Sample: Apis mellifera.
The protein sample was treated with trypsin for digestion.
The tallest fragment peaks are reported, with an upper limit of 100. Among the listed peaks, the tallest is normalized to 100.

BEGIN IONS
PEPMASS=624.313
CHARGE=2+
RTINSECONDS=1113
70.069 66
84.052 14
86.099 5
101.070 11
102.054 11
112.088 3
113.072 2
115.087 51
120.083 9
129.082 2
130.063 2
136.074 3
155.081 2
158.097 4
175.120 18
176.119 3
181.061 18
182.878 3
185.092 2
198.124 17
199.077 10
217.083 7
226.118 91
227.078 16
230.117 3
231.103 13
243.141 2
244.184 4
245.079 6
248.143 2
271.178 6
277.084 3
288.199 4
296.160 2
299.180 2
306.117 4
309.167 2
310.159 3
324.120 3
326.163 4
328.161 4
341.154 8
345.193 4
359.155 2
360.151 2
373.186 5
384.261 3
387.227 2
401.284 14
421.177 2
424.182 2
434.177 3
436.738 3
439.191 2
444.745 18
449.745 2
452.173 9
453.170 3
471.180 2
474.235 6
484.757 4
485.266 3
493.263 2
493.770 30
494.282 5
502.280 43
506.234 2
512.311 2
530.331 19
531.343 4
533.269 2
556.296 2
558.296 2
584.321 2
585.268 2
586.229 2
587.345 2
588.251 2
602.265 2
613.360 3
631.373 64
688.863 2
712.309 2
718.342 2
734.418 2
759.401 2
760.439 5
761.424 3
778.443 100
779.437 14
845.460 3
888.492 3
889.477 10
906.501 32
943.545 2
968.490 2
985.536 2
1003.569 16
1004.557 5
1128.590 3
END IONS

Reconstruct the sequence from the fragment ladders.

Precursor neutral mass is 1246.611 Da (m/z 624.313, charge state 2+).

We read the y series from the C-terminus, starting from water plus a proton (19.018):
y1 175.120: +156.102 = R
y2 288.199: +113.079 = L/I
y3 401.284: +113.085 = L/I
y4 530.331: +129.047 = E
y5 631.373: +101.042 = T
y6 778.443: +147.070 = F
y7 906.501: +128.058 = Q
y8 1003.569: +97.068 = P
Subtracting the last y ion from MH+: 244.05 = a gap that fits D + E (order open)

Together the steps give <244.05>PQFTELLR, with each open stretch written as its mass. I and L are not distinguished.

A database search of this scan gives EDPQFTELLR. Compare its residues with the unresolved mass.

244.05 Da is ED, whose residues add up to 244.070.
The peptide's calculated mass is 1246.619 Da.

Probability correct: 0.99
Fragment matches: y6 at 778.443, int. PQ at 226.118, y5 at 631.373, y8++ at 502.280, y7 at 906.501, y8-NH3++ at 493.770, y4 at 530.331, y1 at 175.120, y7-H2O++ at 444.745, int. PQ-CO at 198.124, y8 at 1003.569, y6 13C at 779.437, y3 at 401.284, Imm-Q at 101.070, a1 at 102.054, y7-NH3 at 889.477, b4-H2O at 452.173, Imm-F at 120.083, a2 at 217.083, b2 at 245.079, y2-NH3 at 271.178, int. PQFT at 474.235, int. PQF at 373.186, y8 13C at 1004.557, y6-H2O at 760.439, Imm-L/I at 86.099, y4 13C at 531.343, y1-NH3 at 158.097, y2 at 288.199, Imm-R-NH3 at 112.088, y7-H2O at 888.492, y3-NH3 at 384.261, y5-H2O at 613.360, y6-NH3 at 761.424, b4-NH3 at 453.170, b3-H2O at 324.120, y8-H2O at 985.536, y8-H2O++ at 493.263, y4-H2O at 512.311